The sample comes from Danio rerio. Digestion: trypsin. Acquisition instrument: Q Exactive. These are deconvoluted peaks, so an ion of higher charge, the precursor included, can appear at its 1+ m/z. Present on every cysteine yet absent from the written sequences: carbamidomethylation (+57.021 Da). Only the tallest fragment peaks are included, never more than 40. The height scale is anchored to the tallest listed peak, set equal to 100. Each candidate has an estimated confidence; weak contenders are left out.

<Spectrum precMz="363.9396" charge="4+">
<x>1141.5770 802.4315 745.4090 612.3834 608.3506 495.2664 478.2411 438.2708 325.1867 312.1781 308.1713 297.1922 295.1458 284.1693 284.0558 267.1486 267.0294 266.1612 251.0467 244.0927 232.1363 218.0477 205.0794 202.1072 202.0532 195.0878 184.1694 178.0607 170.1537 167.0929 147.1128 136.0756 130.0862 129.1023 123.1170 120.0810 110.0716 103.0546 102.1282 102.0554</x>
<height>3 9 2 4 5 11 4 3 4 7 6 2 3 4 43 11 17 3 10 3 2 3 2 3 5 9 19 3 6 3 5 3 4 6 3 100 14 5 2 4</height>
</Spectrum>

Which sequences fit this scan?
  FFNELGHLPNHK | almost certain

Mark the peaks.
120.0810 immonium F; 110.0716 immonium H; 495.2664 y4; 267.1486 a2; 802.4315 y7; 195.0878 int GH; 129.1023 y1-H2O; 308.1713 int LGH; 147.1128 y1; 608.3506 y5; 478.2411 y4-NH3; 284.1693 y2; 130.0862 y1-NH3; 325.1867 int LPN; 102.0554 immonium E; 295.1458 b2; 167.0929 int GH-CO; 244.0927 int NE; 266.1612 y2-H2O; 1141.5770 y10-NH3; 745.4090 y6

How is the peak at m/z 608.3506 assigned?
m/z: 608.3506 | Ion: y5 | Description: the last 5 residues (LPNHK), charge 1+

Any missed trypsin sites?
Missed sites: 0.